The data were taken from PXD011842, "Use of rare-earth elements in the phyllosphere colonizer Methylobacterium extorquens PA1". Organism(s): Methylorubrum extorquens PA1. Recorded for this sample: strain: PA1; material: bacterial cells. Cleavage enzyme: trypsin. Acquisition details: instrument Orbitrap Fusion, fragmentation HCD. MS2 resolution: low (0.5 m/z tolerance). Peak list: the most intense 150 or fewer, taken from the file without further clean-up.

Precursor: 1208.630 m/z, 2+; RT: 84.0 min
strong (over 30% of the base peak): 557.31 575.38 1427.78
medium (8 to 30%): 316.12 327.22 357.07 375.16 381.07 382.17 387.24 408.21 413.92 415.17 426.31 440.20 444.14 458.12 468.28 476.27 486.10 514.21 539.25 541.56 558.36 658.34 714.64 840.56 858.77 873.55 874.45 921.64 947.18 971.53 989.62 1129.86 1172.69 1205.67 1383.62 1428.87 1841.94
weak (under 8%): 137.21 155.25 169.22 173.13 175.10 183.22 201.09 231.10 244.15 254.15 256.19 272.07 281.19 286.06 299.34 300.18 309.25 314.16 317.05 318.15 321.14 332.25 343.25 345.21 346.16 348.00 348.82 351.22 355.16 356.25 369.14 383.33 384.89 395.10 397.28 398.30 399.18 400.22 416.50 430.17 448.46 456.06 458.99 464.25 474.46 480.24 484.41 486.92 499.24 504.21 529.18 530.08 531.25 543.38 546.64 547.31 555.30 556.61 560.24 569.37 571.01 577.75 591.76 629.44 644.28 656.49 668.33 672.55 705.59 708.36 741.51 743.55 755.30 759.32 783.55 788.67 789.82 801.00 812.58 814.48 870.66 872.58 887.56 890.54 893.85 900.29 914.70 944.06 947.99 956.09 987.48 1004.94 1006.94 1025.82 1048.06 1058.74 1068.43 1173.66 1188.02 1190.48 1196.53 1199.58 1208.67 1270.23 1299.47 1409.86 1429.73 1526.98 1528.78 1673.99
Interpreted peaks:
- 175.10: y1 +R
- 375.16: y3 +SL
- 476.27: y4 +T
- 575.38: y5 +V
- 873.55: y8 +GQL
- 1172.69: y11 +PSD
- 1427.78: y14 +PGT
- 714.64: y14 2+
- 1673.99: y16 +FV
- 921.64: y18 2+ +PA
- 201.09: b2 +VT
- 343.25: b4 +AA
- 444.14: b5 +T
- 743.55: b8 +MPA
- 890.54: b9 +F
- 989.62: b10 +V
- 1409.86: y14-H2O
- 183.22: b2-H2O
- 254.15: b3-H2O
- 426.31: b5-H2O
- 557.31: b6-H2O
- 173.13: a2
- 244.15: a3
- 547.31: a6
- 644.28: a7
- 971.53: b10-H2O or y9-NH3
- 1841.94: b19 or y18
- 874.45: y8 13C
- 1173.66: y11 13C
- 1428.87: y14 13C
Match: VTAATMPAFVPGTPSDGQLVTSLR (99%)
Modified residues: none
Explained intensity: 37%
Backbone bonds with an ion: 13 of 23
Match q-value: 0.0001